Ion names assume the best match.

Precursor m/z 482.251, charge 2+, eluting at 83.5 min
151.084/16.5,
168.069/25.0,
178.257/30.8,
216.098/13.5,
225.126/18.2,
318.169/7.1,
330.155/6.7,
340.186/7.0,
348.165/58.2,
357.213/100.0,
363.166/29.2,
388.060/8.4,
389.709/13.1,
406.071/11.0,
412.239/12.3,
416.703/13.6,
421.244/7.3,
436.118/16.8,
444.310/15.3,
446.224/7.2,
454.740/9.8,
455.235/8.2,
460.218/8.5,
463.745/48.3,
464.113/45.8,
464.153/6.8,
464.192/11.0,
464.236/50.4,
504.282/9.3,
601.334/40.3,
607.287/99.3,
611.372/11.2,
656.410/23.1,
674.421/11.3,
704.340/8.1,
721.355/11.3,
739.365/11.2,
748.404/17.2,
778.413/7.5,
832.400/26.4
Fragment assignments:
y3	357.213
y4	504.282
y5	601.334
y6	748.404
b2	216.098
b3	363.166
b4	460.218
b5	607.287
b6	704.340
b7	832.400
y3-NH3	340.186
Peptide: SQFPFPQI
Posterior probability: 0.99
Calculated monoisotopic mass: 962.4862 Da
Explained intensity: 41%
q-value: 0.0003
Protein match: Dystonin (DST, Q03001)
Protein positions: 2879-2886
Protein's organism: Homo sapiens
Order taken from the database: S1-Q2

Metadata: Species of origin: Homo sapiens. Measurement was carried out with no protease digestion. For these measurements the instrument was Orbitrap Fusion Lumos and fragmentation was done by CID.